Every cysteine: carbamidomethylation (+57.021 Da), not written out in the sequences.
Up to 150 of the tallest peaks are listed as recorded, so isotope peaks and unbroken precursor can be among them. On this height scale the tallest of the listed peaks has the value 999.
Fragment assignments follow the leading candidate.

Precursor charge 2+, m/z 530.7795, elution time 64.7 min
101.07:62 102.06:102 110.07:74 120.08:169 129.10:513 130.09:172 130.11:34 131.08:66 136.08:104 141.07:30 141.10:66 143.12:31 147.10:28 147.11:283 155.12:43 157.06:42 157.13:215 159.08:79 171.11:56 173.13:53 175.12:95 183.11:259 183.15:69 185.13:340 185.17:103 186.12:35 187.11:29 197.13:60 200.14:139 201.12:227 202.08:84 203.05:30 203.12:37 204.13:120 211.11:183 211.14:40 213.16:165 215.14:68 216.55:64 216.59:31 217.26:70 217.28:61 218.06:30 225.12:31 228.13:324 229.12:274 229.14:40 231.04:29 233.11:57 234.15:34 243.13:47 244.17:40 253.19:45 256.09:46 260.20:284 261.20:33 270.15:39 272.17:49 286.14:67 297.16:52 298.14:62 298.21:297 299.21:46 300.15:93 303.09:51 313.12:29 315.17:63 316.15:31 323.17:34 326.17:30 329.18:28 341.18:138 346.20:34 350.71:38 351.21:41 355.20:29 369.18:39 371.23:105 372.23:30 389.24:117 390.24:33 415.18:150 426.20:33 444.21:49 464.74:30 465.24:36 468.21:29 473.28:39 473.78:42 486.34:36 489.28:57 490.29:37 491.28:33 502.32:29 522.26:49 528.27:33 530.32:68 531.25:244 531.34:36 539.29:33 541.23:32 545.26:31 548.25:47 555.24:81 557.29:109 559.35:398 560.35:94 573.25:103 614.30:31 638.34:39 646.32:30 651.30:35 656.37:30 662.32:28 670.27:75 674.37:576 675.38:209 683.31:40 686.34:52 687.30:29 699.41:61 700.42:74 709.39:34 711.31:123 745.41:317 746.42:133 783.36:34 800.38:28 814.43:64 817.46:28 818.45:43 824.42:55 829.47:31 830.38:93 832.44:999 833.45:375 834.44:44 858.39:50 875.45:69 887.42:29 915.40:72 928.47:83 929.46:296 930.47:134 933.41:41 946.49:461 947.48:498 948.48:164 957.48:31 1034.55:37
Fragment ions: 102.06 [immonium E], 129.10 [y1-H2O], 130.09 [y1-NH3], 130.11 [y1-H2O iso1], 143.12 [a2], 147.11 [y1], 171.11 [b2], 260.20 [y2], 261.20 [y2 iso1], 286.14 [EGV internal], 329.18 [y6-NH3 2+], 369.18 [b4-H2O], 371.23 [y3-H2O], 372.23 [y3-H2O iso1], 389.24 [y3], 390.24 [y3 iso1], 415.18 [EGVE internal], 426.20 [b5-H2O], 444.21 [b5], 656.37 [y6-H2O], 674.37 [y6], 675.38 [y6 iso1], 783.36 [b8-H2O], 929.46 [y9-H2O], 930.47 [y9-H2O iso1], 947.48 [y9], 948.48 [y9 iso1]
Best match: LGSEGVEEIK
Certainty: leaning
Alternatives: IDDLSQEIK (doubtful)
More than one sequence is compatible with the scan.
Neutral mass: 1059.544 Da

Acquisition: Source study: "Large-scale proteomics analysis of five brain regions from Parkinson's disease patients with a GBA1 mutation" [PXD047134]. Organism(s): Homo sapiens. Sample details: material: brain tissue; clinical group: idiopathic Parkinson's disease. Protease for the digest: trypsin. The instrument was Q Exactive HF, and the fragmentation method was HCD.